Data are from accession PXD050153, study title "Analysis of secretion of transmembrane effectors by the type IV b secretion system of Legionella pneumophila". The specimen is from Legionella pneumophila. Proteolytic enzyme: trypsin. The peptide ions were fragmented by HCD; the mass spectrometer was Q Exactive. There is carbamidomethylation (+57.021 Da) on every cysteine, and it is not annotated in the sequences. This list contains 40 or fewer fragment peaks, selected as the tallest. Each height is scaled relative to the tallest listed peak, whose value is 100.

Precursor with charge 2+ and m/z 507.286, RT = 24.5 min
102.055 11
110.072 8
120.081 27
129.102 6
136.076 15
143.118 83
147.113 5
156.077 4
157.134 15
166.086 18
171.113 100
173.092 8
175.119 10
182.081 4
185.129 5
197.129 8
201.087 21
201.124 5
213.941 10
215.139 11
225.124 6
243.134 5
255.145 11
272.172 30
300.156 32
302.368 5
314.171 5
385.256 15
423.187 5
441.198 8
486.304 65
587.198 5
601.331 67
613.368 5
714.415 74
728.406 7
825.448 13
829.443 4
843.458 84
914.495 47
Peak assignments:
175.119	y1 +R
272.172	y2 +P
385.256	y3 +L
486.304	y4 +T
601.331	y5 +D
714.415	y6 +L
843.458	y7 +E
914.495	y8 +A
171.113	b2 +VA
300.156	b3 +E
255.145	y2-NH3
825.448	y7-H2O
143.118	a2
173.092	internal AE-CO
197.129	internal TL-H2O
201.087	internal AE
215.139	internal TL
225.124	internal EL-H2O
243.134	internal EL
314.171	internal AEL
102.055	immonium E
Top hit: VAELDTLPR (confidence 0.99)
PTMs: none; Calculated monoisotopic mass: 1012.5553 Da; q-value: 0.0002; Precursor neutral mass: 1012.557 Da; Cleavage: one end was not made by the enzyme